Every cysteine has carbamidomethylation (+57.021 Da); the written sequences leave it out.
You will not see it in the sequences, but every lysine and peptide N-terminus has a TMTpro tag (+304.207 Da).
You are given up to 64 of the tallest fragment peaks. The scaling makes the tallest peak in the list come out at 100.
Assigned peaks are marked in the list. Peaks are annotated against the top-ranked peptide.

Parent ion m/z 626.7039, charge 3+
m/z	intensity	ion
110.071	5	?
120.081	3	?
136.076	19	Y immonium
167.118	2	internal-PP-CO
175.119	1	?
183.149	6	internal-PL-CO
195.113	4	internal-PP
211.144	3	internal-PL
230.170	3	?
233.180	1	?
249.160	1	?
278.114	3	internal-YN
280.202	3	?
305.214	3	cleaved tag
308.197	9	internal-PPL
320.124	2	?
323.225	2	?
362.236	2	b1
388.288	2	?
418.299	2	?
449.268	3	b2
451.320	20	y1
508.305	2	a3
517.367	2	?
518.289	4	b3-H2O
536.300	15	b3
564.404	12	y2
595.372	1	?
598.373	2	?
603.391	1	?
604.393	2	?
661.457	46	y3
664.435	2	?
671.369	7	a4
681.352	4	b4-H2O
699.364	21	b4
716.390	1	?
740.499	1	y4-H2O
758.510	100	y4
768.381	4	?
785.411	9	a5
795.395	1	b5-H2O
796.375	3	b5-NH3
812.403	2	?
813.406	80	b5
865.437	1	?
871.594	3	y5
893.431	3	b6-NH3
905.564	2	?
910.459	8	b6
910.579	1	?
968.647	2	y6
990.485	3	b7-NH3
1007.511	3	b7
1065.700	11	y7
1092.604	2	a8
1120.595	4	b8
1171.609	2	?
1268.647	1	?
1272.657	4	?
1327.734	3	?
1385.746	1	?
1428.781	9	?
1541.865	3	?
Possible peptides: {"GSSYNPPLPPLK": 0.99}
Mods: only the fixed ones | Formula: C75[13C]14H142N16[15N]4O23 | Theoretical neutral mass: 1877.0908 Da | Matched intensity: 85% | Backbone bonds with an ion: 11 of 11 | From protein: Kalirin (Kalrn, P97924)

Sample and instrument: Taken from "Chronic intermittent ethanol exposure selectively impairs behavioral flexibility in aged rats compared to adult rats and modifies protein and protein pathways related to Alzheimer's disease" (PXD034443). The sample material stems from Rattus norvegicus. Conditions of this sample: material: hippocampus; time: young adult (8 weeks old at start); tmt mix: ethanol gavage and water gavage rats; fraction: 12. The sample was digested using trypsin. Instrument for these spectra: Q Exactive HF.